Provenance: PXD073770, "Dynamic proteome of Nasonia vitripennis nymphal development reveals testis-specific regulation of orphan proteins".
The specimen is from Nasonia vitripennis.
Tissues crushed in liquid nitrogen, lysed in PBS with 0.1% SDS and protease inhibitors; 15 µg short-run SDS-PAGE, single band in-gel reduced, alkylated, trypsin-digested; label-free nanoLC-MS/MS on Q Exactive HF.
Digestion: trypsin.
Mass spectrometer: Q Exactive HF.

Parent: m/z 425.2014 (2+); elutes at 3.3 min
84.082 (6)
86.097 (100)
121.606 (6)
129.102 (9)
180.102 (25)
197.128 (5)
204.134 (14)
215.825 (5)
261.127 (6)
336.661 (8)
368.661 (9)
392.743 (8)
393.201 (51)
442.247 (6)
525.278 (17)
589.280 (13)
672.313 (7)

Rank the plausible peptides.
IM(ox)M(ox)THGK
Confidence: 0.99

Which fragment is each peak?
204.134 -> y2+ | 442.247 -> y4+ | 589.280 -> y5+ | 368.661 -> y6++ | 261.127 -> b2+ | 129.102 -> y1-H2O+ | 525.278 -> y5-CH4SO+ | 672.313 -> y6-CH4SO+ | 336.661 -> y6-CH4SO++ | 197.128 -> b2-CH4SO+ | 393.201 -> parent-CH4SO++ | 84.082 -> K-NH3 immonium | 86.097 -> L/I immonium

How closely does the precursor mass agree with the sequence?
m/z (calc) = 425.2015; error = -0.2 ppm.